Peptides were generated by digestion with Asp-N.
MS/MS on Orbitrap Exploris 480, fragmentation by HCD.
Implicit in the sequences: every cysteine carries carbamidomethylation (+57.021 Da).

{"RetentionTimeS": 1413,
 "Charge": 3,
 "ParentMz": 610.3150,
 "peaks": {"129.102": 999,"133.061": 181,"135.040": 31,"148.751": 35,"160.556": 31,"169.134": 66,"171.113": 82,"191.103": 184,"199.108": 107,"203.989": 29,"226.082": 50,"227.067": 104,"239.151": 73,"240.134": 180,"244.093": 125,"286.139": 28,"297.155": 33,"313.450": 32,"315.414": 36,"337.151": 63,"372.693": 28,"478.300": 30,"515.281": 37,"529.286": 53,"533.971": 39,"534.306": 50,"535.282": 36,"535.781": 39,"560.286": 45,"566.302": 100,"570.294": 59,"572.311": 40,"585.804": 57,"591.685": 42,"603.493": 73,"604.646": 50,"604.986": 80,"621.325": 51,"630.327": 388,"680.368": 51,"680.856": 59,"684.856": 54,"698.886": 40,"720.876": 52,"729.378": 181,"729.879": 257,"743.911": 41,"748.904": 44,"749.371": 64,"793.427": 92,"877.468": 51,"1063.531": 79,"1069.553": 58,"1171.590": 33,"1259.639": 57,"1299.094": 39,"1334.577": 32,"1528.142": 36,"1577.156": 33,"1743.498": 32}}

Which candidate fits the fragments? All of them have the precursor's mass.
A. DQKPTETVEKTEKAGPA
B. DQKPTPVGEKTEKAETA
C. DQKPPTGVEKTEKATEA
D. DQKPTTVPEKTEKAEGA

DQKPTPVGEKTEKAETA, option B. Matching b and y ions: 9 for A, 11 for B, 7 for C and 7 for D.

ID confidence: high
Marked peaks: [(630.327, "y12(2+)"), (729.879, "y14(2+) iso1"), (191.103, "y2"), (729.378, "y14(2+)"), (244.093, "b2"), (227.067, "b2-NH3"), (793.427, "y15(2+)"), (604.986, "parent-NH3(3+) iso1"), (1063.531, "y10"), (749.371, "y7"), (680.856, "y13(2+)"), (570.294, "b5"), (1259.639, "y12"), (529.286, "y15(3+)"), (720.876, "y14-NH3(2+)"), (877.468, "y8"), (621.325, "y12-H2O(2+)"), (226.082, "b2-H2O"), (604.646, "parent-NH3(3+)"), (286.139, "internal VGE")]